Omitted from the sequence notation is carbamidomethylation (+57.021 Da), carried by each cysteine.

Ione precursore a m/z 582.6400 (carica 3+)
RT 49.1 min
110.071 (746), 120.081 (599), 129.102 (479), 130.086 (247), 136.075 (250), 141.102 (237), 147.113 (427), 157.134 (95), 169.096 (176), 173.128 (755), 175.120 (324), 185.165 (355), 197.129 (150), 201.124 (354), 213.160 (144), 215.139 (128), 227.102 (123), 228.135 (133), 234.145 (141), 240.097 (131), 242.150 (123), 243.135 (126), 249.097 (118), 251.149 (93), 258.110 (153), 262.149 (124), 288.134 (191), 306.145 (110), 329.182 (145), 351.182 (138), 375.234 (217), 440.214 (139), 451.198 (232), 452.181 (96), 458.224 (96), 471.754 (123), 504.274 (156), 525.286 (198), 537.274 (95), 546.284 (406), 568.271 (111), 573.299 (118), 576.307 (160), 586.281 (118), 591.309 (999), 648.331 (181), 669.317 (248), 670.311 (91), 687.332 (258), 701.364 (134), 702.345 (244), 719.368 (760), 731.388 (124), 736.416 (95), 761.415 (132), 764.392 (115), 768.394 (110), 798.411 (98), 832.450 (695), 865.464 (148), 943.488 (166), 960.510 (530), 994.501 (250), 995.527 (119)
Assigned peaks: 175.120 (y1 +R), 262.149 (y2 +S), 375.234 (y3 +L), 504.274 (y4 +E), 591.309 (y5 +S), 719.368 (y6 +Q), 832.450 (y7 +L), 960.510 (y8 +Q), 201.124 (b2 +SL), 329.182 (b3 +Q), 458.224 (b4 +E), 586.281 (b5 +Q), 687.332 (b6 +T), 573.299 (y5-H2O), 701.364 (y6-H2O), 702.345 (y6-NH3), 351.182 (y6-H2O^2), 943.488 (y8-NH3), 471.754 (y8-H2O^2), 764.392 (y13-H2O^2), 440.214 (b4-H2O), 568.271 (b5-H2O), 669.317 (b6-H2O), 670.311 (b6-NH3), 768.394 (b7-H2O), 173.128 (a2), 215.139 (internal EL-CO), 228.135 (internal VQ), 240.097 (internal QE-H2O), 242.150 (internal LQ), 243.135 (internal EL), 258.110 (internal QE)
Shortlist:
  SLQEQTVQLQSELSR (99%)
Modifications: none | Formula: C72H124N22O28 | Error: +1.5 ppm | Explained intensity: 53% | Bonds covered: 13 of 14 | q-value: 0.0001 | Protein match: Nucleoprotein TPR (Tpr, F6ZDS4) | Organism: Mus musculus | Observed mass: 1744.898 Da

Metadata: Species in the dataset: Homo sapiens and Mus musculus. Proteins were subjected to digestion with trypsin. Fragmented using HCD.